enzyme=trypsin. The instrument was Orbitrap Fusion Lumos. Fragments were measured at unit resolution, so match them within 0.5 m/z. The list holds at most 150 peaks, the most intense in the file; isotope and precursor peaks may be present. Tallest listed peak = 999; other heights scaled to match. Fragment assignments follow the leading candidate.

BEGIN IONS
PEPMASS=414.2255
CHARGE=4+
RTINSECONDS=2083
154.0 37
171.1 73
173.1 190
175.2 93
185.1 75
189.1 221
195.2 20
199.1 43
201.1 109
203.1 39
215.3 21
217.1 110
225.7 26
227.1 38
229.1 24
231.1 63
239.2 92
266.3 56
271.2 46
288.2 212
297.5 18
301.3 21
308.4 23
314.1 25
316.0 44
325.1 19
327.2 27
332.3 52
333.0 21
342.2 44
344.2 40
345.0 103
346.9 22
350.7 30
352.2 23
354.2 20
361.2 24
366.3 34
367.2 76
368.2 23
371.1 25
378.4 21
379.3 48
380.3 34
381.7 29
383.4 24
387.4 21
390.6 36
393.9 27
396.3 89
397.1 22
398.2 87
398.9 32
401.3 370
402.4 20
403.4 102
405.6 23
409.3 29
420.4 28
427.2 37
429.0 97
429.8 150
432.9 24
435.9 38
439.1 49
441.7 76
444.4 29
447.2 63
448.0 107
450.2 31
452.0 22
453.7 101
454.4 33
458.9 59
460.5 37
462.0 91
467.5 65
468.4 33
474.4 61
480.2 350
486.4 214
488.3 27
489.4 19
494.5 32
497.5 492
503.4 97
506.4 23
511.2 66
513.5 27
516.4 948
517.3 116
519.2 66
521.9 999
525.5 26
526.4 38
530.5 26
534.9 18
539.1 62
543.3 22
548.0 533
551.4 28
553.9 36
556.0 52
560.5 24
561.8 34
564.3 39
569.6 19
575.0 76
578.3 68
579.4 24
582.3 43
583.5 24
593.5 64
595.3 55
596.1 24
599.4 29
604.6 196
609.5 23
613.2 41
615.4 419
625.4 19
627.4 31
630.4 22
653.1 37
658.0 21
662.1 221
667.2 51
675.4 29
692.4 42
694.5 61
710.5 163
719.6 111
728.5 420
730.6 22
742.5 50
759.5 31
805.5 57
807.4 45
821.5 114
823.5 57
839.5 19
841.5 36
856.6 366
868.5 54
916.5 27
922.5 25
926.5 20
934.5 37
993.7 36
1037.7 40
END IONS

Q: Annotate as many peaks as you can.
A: 175.2 -> y1+, 189.1 -> a2+, 201.1 -> y3++, 217.1 -> b2+, 288.2 -> y2+, 401.3 -> y3+, 402.4 -> y3+ iso1, 403.4 -> y10+++, 429.0 -> y7++, 447.2 -> b4+, 480.2 -> y12+++, 497.5 -> y8++, 516.4 -> y4+, 517.3 -> y4+ iso1, 548.0 -> y9++, 604.6 -> y10++, 615.4 -> y5+, 662.1 -> y11++, 710.5 -> y6-H2O+ or y12-H2O++, 719.6 -> y12++, 728.5 -> y6+, 856.6 -> y7+, 926.5 -> b8+, 993.7 -> y8+

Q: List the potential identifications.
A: SEDDLTHKLVDIIR, 99%

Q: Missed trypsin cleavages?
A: The sequence shows 1: after K8.

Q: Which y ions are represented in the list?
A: y1, y2, y3, y4, y5, y6, y7, y8, y9, y10, y11 and y12.

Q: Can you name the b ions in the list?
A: b2, b4 and b8.

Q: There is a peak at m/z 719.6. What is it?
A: Ion y12++ is the peak at m/z 719.6: the last 12 residues (DDLTHKLVDIIR), charge 2+.